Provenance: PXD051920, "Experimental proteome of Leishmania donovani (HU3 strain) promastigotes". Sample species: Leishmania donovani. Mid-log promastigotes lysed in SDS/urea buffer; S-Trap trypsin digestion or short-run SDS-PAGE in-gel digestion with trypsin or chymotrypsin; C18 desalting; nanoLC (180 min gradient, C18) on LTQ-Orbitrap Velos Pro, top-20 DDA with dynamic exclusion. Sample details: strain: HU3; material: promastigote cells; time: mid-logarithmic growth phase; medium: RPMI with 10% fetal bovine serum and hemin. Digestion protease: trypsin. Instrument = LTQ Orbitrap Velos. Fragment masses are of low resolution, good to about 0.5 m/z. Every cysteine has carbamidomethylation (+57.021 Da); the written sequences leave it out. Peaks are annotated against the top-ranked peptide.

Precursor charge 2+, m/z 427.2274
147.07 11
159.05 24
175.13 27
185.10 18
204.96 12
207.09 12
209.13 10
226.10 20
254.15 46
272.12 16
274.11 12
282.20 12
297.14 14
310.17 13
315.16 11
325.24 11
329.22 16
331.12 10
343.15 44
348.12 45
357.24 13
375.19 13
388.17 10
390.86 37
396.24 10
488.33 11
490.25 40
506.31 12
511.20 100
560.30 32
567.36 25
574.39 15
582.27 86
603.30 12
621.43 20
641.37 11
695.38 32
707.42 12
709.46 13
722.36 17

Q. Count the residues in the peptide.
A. 8 residues.

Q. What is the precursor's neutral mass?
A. The expression (m/z − 1.00728) × 2 evaluates to 852.440 Da.

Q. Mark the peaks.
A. y1 (147.07), y3 (348.12), y4 (511.20), y5 (582.27), y6 (695.38), b2 (159.05), b3 (272.12), b4 (343.15), b5 (506.31), b7 (707.42), y3-NH3 (331.12), b3-H2O (254.15), b4-H2O (325.24), a4 (315.16)

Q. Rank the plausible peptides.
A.
1. GTLAYSNK, 99%

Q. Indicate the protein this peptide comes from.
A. MORN repeat family protein (CGC21_36365, A0A504XA36), residues 332 to 339; number of other genes with the same peptide: 1.

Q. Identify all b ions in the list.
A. b2, b3, b4, b5 and b7.

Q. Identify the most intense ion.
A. m/z 511.20 is due to y4, that is, the last 4 residues (YSNK), charge 1+.